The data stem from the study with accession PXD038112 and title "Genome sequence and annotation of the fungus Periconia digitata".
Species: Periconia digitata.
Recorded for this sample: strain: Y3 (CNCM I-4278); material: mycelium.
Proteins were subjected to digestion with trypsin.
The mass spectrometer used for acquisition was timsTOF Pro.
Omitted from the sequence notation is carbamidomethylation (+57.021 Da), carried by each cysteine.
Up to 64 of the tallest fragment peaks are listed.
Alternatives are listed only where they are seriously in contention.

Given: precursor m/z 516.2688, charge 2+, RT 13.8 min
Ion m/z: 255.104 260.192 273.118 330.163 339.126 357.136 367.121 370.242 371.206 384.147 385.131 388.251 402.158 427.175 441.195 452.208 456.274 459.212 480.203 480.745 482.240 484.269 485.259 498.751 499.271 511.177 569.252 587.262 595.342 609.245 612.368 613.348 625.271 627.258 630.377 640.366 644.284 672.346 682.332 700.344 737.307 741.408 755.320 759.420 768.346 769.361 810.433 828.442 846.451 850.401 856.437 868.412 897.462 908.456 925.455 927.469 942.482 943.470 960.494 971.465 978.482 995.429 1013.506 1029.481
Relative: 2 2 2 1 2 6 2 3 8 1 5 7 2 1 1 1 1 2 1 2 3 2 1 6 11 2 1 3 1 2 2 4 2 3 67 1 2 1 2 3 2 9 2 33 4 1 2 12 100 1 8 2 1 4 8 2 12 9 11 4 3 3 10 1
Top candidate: ANSELEQLK (secure, 99%)
Calculated monoisotopic mass: 1030.5295 Da
Error: -6.2 ppm
Share of listed intensity explained: 72%
Bonds covered: 6 of 8
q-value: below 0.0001
Protein: Uncharacterized protein (PDIGIT_LOCUS7175, A0A9W4UFV2)
Location: 339-347
Organism: Periconia digitata
Stretches of unproven order: L5-E6, L8-K9
Fragment assignments: y2 (260.19) | y3 (388.25) | y5 (630.38) | y6 (759.42) | y7 (846.45) | y8 (960.49) | y8(2+) (480.75) | b3 (273.12) | b4 (402.16) | b6 (644.28) | y3-H2O (370.24) | y5-H2O (612.37) | y5-NH3 (613.35) | y6-H2O (741.41) | y6-H2O(2+) (371.21) | y7-H2O (828.44) | y8-H2O (942.48) | y8-NH3 (943.47) | b3-H2O (255.10) | b4-H2O (384.15) | b4-NH3 (385.13) | b6-NH3 (627.26) | b7-NH3 (755.32) | int(SEL) (330.16) | int(LEQL) (484.27)